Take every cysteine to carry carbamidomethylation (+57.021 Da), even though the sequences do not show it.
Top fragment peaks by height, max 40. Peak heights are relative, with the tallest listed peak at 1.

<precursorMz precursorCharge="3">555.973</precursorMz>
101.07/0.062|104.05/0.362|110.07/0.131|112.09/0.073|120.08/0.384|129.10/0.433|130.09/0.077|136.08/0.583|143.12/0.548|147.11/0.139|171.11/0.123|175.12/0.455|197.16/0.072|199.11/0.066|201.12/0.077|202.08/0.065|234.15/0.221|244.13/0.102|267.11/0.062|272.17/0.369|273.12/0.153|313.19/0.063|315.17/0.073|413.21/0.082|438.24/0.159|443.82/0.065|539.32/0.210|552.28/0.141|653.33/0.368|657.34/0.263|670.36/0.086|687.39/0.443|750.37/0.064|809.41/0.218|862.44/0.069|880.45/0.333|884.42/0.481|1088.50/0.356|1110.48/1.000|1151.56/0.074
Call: KLLSNMVAGVTNGFSK [0.99]
Mods: none | Theoretical neutral mass: 1664.8920 Da | Intensity explained: 42% | Bonds covered: 8 of 15 | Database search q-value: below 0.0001 | Source protein: Large ribosomal subunit protein uL6 (rplF, A0A0B7H039) | Protein positions: 70-85 | Measured neutral mass: 1664.897 Da | Order not fixed by the main ion series: K1-M6, G9-V10, G13-F14
Peak identities: 147.11 = y1; 234.15 = y2; 438.24 = y4; 552.28 = y5; 653.33 = y6; 809.41 = y8; 880.45 = y9; 687.39 = b6; 129.10 = y1-H2O; 130.09 = y1-NH3; 862.44 = y9-H2O; 539.32 = b5-NH3; 670.36 = b6-NH3; 273.12 = internal-TNG; 315.17 = internal-LSN; 104.05 = imm M; 120.08 = imm F

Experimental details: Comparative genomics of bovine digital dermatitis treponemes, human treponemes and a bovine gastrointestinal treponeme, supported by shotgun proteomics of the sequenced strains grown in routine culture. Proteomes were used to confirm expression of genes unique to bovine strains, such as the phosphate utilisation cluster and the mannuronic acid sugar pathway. Sample details: material: cell pellet. Digest: trypsin. Data were collected on Q Exactive.